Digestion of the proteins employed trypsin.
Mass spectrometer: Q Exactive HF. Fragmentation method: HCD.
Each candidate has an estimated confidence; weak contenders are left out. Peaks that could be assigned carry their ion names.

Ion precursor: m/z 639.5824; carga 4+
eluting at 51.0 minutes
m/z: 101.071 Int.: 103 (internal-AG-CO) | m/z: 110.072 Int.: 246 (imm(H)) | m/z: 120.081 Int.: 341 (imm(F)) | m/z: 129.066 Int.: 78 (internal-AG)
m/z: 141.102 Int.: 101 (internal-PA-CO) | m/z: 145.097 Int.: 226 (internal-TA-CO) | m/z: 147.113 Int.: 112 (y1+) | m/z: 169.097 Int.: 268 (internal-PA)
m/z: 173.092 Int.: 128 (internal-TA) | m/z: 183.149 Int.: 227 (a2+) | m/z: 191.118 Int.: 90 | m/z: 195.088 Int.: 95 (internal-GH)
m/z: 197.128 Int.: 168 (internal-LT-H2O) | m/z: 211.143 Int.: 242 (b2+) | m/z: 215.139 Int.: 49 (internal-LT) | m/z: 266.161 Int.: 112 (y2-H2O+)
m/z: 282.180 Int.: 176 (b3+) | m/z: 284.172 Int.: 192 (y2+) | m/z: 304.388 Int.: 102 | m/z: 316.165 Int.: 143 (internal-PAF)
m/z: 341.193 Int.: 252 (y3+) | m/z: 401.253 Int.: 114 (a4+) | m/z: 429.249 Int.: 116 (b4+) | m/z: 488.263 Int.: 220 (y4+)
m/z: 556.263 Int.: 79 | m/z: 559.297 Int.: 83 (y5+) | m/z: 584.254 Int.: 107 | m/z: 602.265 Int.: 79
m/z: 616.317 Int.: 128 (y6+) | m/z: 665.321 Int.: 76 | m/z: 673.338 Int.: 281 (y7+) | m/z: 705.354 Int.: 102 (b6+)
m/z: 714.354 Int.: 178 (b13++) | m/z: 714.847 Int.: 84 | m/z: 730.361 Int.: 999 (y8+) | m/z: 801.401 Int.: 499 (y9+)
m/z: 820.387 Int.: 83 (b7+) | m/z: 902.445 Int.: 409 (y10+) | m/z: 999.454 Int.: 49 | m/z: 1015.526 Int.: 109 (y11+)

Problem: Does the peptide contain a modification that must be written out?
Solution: Yes, deamidation on N7.

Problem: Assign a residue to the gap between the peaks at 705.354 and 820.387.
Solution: Taking the difference yields 115.033, in agreement with asparagine (N) with deamidation, residue mass 115.027.

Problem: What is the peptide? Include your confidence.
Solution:
  LPAFFEN[Deamidated]LGHSNVILTAGGGAFGHK, probability 85%
  LPAFFENLGHSN[Deamidated]VILTAGGGAFGHK, probability 10%
Too few site-determining ions to place the modification firmly.

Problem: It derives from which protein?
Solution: ribulose-bisphosphate carboxylase (rbcL, U3NHZ5), residues 420 to 444 (other genes whose proteins hold it: 27).

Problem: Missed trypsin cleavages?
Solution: The peptide contains none.

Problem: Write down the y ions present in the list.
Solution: y1, y2, y3, y4, y5, y6, y7, y8, y9, y10 and y11.